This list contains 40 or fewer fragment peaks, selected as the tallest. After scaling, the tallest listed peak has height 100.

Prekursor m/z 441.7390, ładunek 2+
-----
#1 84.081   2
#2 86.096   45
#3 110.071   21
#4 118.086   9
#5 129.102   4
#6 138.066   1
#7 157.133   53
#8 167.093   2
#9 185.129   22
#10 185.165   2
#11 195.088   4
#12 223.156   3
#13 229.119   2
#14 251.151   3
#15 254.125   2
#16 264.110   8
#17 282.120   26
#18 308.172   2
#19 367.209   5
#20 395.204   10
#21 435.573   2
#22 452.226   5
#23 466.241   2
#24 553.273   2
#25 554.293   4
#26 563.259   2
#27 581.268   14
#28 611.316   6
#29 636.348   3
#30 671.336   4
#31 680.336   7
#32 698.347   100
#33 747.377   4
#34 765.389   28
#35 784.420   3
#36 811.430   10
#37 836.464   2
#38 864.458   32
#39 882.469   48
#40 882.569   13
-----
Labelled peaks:
y1: 118.086
y5: 554.293
y6: 611.316
y7: 698.347
y8: 811.430
b2: 185.129
b5: 466.241
b7: 636.348
b8: 765.389
y2-H2O: 229.119
y7-H2O: 680.336
b8-H2O: 747.377
a2: 157.133
precursor: 882.469
GH-CO internal: 167.093
GH internal: 195.088
HL-CO internal: 223.156
HL internal: 251.151
SGH-H2O internal: 264.110
SGH internal: 282.120
GHL internal: 308.172
LSGH internal: 395.204
immonium L/I: 86.096
immonium H: 110.071
Peptide call: ALSGHLGEV
Reliability: very high
Alternative assignments: none
Molecular formula: C38H63N11O13 | Share of listed intensity explained: 82% | Bond coverage: 7 of 8 | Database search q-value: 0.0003 | Taxon: Homo sapiens | Order taken from the database: L6-G7

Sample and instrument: Source species: Homo sapiens. Note that the peptides were measured with no protease digestion. Instrument: Orbitrap Fusion.